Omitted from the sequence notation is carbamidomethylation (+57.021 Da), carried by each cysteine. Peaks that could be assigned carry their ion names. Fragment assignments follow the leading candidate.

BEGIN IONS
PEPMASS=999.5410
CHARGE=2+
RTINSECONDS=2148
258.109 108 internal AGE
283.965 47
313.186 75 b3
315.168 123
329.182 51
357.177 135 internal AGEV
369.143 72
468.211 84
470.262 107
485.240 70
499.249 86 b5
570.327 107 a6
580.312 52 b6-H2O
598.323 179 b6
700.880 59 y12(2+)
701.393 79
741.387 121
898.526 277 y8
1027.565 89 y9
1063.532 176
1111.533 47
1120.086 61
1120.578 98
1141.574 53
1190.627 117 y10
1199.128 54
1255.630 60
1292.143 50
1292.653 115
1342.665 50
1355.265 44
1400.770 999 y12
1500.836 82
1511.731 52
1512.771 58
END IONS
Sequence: LQAGEVPIYEPGLEELIK [0.90]
Chemical formula: C92H148N20O29
Explained intensity: 57%
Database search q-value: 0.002
Protein match: UDP-glucose 6-dehydrogenase (MXAN_1048, Q1DDG4)
Residues whose order the peaks leave open: L1-A3, G4-E5, P7-I8, P11-K18

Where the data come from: Sample from Myxococcus xanthus DK 1622. Sample conditions: strain: DK1622 background; material: cells. Digestion enzyme: trypsin. Data were collected with HCD fragmentation on Orbitrap Exploris 480.